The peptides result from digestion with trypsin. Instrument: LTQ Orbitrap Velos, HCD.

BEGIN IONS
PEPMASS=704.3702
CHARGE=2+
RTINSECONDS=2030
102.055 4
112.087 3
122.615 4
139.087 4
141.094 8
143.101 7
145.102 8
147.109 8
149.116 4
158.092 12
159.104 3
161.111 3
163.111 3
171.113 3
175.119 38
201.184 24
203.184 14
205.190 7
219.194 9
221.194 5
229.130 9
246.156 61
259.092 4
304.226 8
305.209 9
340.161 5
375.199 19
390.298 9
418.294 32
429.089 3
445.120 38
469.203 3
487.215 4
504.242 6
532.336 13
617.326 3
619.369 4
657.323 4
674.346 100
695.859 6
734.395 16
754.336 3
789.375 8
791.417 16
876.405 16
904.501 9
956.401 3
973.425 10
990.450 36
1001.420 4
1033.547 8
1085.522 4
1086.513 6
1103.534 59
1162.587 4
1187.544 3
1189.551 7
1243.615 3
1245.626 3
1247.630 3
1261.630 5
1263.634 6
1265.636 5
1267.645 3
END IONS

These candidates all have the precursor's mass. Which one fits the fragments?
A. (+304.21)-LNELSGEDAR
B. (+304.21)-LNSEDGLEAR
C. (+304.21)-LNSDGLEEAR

The answer is C. b and y ions matched to peaks: 7 for A, 11 for B and 17 for C.

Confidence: 99%
Peak labels:
175.119 → y1
246.156 → y2
375.199 → y3
504.242 → y4
617.326 → y5
674.346 → y6
789.375 → y7
876.405 → y8
990.450 → y9
418.294 → b1
532.336 → b2
619.369 → b3
734.395 → b4
791.417 → b5
904.501 → b6
1033.547 → b7
1162.587 → b8
158.092 → y1-NH3
229.130 → y2-NH3
487.215 → y4-NH3
657.323 → y6-NH3
973.425 → y9-NH3
390.298 → a1
695.859 → precursor-NH3 2+
171.113 → internal GL
259.092 → internal EE
102.055 → immonium E
112.087 → immonium R-NH3
305.209 → tag ion